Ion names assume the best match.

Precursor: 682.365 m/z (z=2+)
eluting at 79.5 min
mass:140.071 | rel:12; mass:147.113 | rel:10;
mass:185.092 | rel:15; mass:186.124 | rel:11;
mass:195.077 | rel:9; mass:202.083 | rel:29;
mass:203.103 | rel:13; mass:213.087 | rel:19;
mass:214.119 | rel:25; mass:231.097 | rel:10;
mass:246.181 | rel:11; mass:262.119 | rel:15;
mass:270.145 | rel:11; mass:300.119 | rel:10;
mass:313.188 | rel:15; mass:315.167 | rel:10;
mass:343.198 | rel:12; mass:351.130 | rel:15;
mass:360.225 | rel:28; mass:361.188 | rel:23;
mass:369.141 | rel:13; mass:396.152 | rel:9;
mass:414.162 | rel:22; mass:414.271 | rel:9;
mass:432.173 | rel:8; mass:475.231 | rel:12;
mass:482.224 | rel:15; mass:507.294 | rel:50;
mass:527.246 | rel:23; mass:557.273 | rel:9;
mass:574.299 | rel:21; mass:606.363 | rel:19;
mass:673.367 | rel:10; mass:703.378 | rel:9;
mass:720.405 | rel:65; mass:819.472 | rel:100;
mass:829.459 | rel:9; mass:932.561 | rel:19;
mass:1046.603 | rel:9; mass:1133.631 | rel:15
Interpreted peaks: y1 = 147.113, int VN-CO = 186.124, int SN = 202.083, a2 = 203.103, b2-H2O = 213.087, int VN = 214.119, b2 = 231.097, y2 = 246.181, int FN = 262.119, b3-H2O = 300.119, int VNV = 313.188, int SNI = 315.167, y3-NH3 = 343.198, y3 = 360.225, int NVF = 361.188, b4-H2O = 414.162, b4 = 432.173, int NVFN = 475.231, y4 = 507.294, b5-H2O = 527.246, y5 = 606.363, y6-NH3 = 703.378, y6 = 720.405, y7 = 819.472, y8 = 932.561, y9 = 1046.603, y10 = 1133.631
Candidates:
- ETSNIVNVFNVK (confidence 99%)
PTMs: none
Molecular formula: C60H98N16O20
Bond coverage: 10 of 11
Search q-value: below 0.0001
Measured neutral mass: 1362.715 Da
Residues the ladder does not order: E1-T2

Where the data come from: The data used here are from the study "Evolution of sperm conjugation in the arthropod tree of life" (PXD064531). Conditions of this sample: organism: Cuerna striata; material: spermatostyles (pooled from several males); extract: SDS-PAGE gel slice, in-gel tryptic digest; fraction: gel slice 2. The protein sample was treated with trypsin for digestion. Instrument used: Orbitrap Fusion Lumos.